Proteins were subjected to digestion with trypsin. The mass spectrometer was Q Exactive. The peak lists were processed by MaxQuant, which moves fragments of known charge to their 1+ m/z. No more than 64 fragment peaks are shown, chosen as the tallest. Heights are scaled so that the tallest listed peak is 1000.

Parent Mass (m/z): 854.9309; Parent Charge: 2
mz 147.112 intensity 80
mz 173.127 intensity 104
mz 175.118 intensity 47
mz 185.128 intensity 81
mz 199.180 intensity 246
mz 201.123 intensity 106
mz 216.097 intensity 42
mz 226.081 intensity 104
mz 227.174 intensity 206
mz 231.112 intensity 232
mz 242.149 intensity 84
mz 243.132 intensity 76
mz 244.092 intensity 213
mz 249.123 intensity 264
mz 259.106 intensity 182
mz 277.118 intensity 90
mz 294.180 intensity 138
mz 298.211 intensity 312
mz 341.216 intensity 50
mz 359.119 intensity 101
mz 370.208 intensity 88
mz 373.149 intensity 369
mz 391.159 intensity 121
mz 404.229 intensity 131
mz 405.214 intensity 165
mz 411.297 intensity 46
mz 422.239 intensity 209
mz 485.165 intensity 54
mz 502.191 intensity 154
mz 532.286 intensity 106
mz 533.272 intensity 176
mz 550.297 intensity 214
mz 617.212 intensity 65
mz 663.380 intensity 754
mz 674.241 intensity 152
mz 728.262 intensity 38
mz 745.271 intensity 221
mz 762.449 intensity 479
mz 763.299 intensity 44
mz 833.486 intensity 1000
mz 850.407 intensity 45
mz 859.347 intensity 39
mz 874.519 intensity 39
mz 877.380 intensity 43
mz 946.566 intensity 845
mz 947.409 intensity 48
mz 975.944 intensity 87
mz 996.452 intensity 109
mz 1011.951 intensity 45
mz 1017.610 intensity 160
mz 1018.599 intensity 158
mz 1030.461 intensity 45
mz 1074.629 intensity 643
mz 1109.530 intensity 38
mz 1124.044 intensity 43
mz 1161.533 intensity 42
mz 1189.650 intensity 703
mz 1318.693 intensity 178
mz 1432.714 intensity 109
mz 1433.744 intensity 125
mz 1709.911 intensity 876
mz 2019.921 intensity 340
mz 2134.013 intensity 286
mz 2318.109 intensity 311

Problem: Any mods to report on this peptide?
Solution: None.

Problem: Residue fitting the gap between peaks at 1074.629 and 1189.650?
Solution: A difference of 115.021 is observed; it matches aspartate (D), residue mass 115.027.

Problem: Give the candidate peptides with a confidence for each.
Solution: EFNEDGALAVLQQFK - 99%

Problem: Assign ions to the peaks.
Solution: y1 (147.112), int(AL) (185.128), int(NE-CO) (216.097), int(NE-H2O) (226.081), int(LQ) (242.149), int(NE) (244.092), a2 (249.123), b2-H2O (259.106), b2 (277.118), y2 (294.180), int(VLQ) (341.216), int(NED) (359.119), int(LQQ) (370.208), b3-H2O (373.149), b3 (391.159), y3-H2O (404.229), y3-NH3 (405.214), y3 (422.239), b4-H2O (502.191), y4-H2O (532.286), y4-NH3 (533.272), y4 (550.297), b5-H2O (617.212), y5 (663.380), b6-H2O (674.241), b7-H2O (745.271), y6 (762.449), y7 (833.486), b8-NH3 (859.347), y8 (946.566), b9 (947.409), y9 (1017.610), y10 (1074.629), y11 (1189.650), y12 (1318.693)

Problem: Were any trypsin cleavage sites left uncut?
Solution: The peptide contains none.

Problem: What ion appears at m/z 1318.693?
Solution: At m/z 1318.693 the ion is y12, which denotes the last 12 residues (EDGALAVLQQFK), charge 1+.

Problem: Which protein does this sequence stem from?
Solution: Heterogeneous nuclear ribonucleoprotein Q (SYNCRIP, O60506), residues 67 to 81.